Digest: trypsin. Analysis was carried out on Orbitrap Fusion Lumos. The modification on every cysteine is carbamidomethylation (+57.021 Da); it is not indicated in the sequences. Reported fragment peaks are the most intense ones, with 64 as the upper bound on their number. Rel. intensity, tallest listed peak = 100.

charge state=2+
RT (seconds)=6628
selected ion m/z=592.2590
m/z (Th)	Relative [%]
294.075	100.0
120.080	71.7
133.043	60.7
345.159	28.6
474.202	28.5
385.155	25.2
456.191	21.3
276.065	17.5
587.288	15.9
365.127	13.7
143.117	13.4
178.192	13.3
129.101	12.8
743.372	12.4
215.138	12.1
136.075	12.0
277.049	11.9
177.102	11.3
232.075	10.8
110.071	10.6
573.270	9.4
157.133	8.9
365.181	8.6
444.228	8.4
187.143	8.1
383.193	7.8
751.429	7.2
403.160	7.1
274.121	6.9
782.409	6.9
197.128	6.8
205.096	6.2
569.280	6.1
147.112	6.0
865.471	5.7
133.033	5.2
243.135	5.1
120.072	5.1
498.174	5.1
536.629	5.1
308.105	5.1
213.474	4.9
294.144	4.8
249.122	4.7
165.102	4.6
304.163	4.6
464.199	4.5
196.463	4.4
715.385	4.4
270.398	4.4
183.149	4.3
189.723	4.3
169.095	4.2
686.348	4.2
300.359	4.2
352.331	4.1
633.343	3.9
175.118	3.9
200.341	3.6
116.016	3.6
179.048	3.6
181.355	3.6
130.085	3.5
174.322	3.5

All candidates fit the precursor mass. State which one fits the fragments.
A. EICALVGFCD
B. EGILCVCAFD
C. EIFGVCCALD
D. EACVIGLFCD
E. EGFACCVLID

Option: A; peptide: EICALVGFCD.

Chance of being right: 0.99
Peak annotations:
| m/z | ion |
|---|---|
| 120.080 | F immonium |
| 133.043 | C(cam) immonium |
| 177.102 | internal-GF-28 |
| 205.096 | internal-GF |
| 215.138 | a2 |
| 232.075 | internal-CA |
| 243.135 | b2 |
| 274.121 | internal-IC |
| 276.065 | y2-18 |
| 294.075 | y2 |
| 308.105 | internal-FC |
| 345.159 | internal-ICA |
| 365.127 | internal-GFC |
| 385.155 | b3-18 |
| 403.160 | b3 |
| 444.228 | internal-CALV |
| 456.191 | b4-18 |
| 464.199 | internal-VGFC |
| 474.202 | b4 |
| 498.174 | y4 |
| 569.280 | b5-18 |
| 587.288 | b5 |
| 686.348 | b6 |
| 715.385 | a7 |
| 743.372 | b7 |